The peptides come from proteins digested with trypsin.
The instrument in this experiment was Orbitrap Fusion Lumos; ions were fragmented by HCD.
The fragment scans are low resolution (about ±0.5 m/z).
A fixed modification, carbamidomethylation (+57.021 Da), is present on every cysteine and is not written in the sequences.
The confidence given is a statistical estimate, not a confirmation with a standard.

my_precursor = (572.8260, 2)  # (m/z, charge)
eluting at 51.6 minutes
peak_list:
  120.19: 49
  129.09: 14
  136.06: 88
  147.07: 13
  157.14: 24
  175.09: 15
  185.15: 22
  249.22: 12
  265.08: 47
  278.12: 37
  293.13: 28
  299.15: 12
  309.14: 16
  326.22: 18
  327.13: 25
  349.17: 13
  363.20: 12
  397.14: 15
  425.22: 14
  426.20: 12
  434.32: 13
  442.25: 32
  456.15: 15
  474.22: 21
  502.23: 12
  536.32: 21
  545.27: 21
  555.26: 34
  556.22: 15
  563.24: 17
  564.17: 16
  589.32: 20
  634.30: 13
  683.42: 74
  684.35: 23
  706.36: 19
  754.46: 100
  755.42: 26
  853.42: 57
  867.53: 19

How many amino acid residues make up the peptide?
Residues: 12.

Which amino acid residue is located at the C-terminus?
R (arginine).

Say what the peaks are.
y1 175.09 | y4 442.25 | y5 555.26 | y7 683.42 | y8 754.46 | y9 867.53 | b3 278.12 | y1-H2O 157.14 | y3-H2O 327.13 | y4-NH3 425.22 | a4 363.20 | y9++ or a5 434.32 | imm. Y 136.06 | y5 isotope 556.22 | y7 isotope 684.35 | y8 isotope 755.42

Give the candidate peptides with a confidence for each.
{"GGYIAGALPGLR": "99%"}

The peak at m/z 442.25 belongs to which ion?
It is y4 at m/z 442.25: the last 4 residues (PGLR), charge 1+.